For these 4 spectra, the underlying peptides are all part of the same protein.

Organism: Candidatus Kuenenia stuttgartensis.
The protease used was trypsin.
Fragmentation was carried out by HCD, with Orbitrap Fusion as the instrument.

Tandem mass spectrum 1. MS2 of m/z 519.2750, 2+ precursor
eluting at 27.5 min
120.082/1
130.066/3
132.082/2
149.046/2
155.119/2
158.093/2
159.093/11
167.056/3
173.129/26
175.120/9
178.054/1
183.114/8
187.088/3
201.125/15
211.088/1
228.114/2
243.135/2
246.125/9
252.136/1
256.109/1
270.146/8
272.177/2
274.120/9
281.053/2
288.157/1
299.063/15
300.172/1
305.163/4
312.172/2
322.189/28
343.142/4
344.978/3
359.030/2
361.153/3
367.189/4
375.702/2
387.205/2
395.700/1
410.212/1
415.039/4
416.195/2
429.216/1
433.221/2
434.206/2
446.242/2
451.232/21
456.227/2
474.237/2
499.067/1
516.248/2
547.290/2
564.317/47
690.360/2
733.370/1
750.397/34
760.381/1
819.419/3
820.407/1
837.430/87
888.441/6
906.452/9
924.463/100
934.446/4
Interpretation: ISSWLEFR - 99%
Peak identities: [(924.463, "y7"), (837.430, "y6"), (564.317, "y4"), (750.397, "y5"), (322.189, "y2"), (173.129, "a2"), (451.232, "y3"), (201.125, "b2"), (159.093, "imm W"), (274.120, "internal SW"), (906.452, "y7-H2O"), (175.120, "y1"), (246.125, "internal SW-CO"), (183.114, "b2-H2O"), (270.146, "b3-H2O"), (305.163, "y2-NH3"), (367.189, "y5-NH3²⁺"), (343.142, "internal SSW-H2O"), (361.153, "internal SSW"), (819.419, "y6-H2O"), (158.093, "y1-NH3"), (387.205, "internal SWL"), (446.242, "a4"), (547.290, "y4-NH3"), (433.221, "y3-H2O"), (243.135, "internal LE"), (434.206, "y3-NH3"), (474.237, "b4"), (375.702, "y5²⁺"), (456.227, "b4-H2O"), (272.177, "internal WL-CO"), (516.248, "internal SWLE"), (410.212, "y6-H2O²⁺"), (733.370, "y5-NH3"), (256.109, "internal SW-H2O"), (300.172, "internal WL"), (120.082, "imm F"), (820.407, "y6-NH3"), (288.157, "b3"), (429.216, "internal WLE")]

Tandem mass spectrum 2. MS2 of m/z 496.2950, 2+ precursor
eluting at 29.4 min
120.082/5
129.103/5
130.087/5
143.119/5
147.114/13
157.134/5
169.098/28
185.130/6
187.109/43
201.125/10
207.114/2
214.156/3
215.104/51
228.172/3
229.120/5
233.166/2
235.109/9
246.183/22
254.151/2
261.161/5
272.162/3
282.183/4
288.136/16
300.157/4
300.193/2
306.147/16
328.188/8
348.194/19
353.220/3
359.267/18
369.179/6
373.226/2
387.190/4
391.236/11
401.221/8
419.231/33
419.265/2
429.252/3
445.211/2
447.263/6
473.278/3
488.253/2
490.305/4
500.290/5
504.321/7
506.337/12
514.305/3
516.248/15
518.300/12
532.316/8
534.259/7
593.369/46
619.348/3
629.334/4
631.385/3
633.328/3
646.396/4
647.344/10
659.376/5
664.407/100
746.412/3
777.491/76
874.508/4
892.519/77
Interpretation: VDIASFLVK - 99%
Peak identities: [(664.407, "y6"), (892.519, "y8"), (777.491, "y7"), (215.104, "b2"), (593.369, "y5"), (187.109, "a2"), (419.231, "internal IASF"), (246.183, "y2"), (348.194, "internal SFL"), (359.267, "y3"), (288.136, "internal ASF-H2O"), (306.147, "internal ASF"), (147.114, "y1"), (506.337, "y4"), (201.125, "internal DI-CO"), (235.109, "internal SF"), (328.188, "b3"), (185.130, "internal IA"), (447.263, "internal SFLV"), (130.087, "y1-NH3"), (129.103, "y1-H2O"), (120.082, "imm F"), (157.134, "internal IA-CO"), (261.161, "internal FL"), (229.120, "internal DI"), (646.396, "y6-H2O"), (300.157, "internal DIA"), (874.508, "y8-H2O"), (387.190, "internal DIAS"), (746.412, "b7"), (272.162, "internal IAS"), (228.172, "y2-H2O"), (633.328, "b6"), (207.114, "internal SF-CO"), (300.193, "a3"), (254.151, "internal IAS-H2O"), (233.166, "internal FL-CO")]

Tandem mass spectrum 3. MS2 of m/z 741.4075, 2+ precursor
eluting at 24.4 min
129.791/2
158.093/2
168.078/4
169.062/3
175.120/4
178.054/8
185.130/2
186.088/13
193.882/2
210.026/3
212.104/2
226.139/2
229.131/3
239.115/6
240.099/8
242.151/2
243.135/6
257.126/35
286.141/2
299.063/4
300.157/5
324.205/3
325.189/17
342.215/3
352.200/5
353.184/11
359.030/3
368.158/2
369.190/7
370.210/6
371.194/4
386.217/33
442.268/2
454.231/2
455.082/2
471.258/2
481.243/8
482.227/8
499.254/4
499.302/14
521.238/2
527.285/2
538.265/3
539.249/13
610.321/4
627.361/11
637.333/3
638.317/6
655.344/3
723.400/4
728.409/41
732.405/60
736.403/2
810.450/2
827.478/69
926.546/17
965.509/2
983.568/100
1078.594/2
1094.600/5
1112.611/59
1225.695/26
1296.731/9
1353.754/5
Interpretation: QGALEGVVTQLPNR - 99%
Peak identities: [(983.568, "y9"), (827.478, "y7"), (732.405, "prec-H2O²⁺"), (1112.611, "y10"), (728.409, "y6"), (257.126, "b3"), (386.217, "y3"), (1225.695, "y11"), (325.189, "internal LPN"), (926.546, "y8"), (499.302, "y4"), (186.088, "b2"), (539.249, "b6-NH3"), (627.361, "y5"), (353.184, "b4-NH3"), (1296.731, "y12"), (481.243, "b5-H2O"), (482.227, "b5-NH3"), (240.099, "b3-NH3"), (369.190, "y3-NH3"), (239.115, "b3-H2O"), (638.317, "b7-NH3"), (370.210, "b4"), (243.135, "internal LE"), (352.200, "b4-H2O"), (300.157, "internal LEG"), (1094.600, "y10-H2O"), (1353.754, "y13"), (168.078, "b2-H2O"), (371.194, "internal GALE"), (499.254, "b5"), (175.120, "y1"), (655.344, "b7"), (229.131, "a3"), (637.333, "b7-H2O"), (342.215, "a4"), (169.062, "b2-NH3"), (538.265, "b6-H2O"), (242.151, "internal QL"), (1078.594, "b11-H2O"), (185.130, "internal AL"), (736.403, "b8-H2O"), (810.450, "y7-NH3"), (286.141, "internal EGV"), (442.268, "internal VTQL"), (158.093, "a2"), (965.509, "b10-H2O"), (212.104, "internal PN"), (471.258, "a5")]

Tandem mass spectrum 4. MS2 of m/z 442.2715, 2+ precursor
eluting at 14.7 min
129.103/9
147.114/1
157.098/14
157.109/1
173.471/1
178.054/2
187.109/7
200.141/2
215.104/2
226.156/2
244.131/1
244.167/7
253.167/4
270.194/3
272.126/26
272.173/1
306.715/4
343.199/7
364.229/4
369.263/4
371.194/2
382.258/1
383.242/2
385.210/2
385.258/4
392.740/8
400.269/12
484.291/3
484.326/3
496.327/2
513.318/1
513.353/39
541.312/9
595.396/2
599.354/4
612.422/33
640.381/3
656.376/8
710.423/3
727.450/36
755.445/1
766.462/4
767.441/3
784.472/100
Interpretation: VGDVIRPK - 99%
Peak identities: [(784.472, "y7"), (513.353, "y4"), (727.450, "y6"), (612.422, "y5"), (272.126, "b3"), (157.098, "b2"), (400.269, "y3"), (129.103, "a2"), (392.740, "y7²⁺"), (244.167, "y2"), (187.109, "internal DV-CO"), (343.199, "a4"), (766.462, "y7-H2O"), (306.715, "y5²⁺"), (364.229, "y6²⁺"), (369.263, "internal VIR"), (640.381, "b6"), (484.291, "internal DVIR"), (767.441, "y7-NH3"), (270.194, "internal IR"), (710.423, "y6-NH3"), (371.194, "b4"), (595.396, "y5-NH3"), (496.327, "y4-NH3"), (383.242, "y3-NH3"), (226.156, "y2-H2O"), (385.210, "internal GDVI"), (215.104, "internal DV"), (244.131, "a3"), (147.114, "y1"), (382.258, "y3-H2O")]

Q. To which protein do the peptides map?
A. Small ribosomal subunit protein uS4 (rpsD, A0A2C9CID0, Kuenenia stuttgartiensis).

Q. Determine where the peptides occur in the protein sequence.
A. VDIASFLVK (155-163), VGDVIRPK (164-171), ISSWLEFR (192-199), QGALEGVVTQLPNR (200-213).

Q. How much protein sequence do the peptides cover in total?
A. They cover 39 of 231 residues (17%).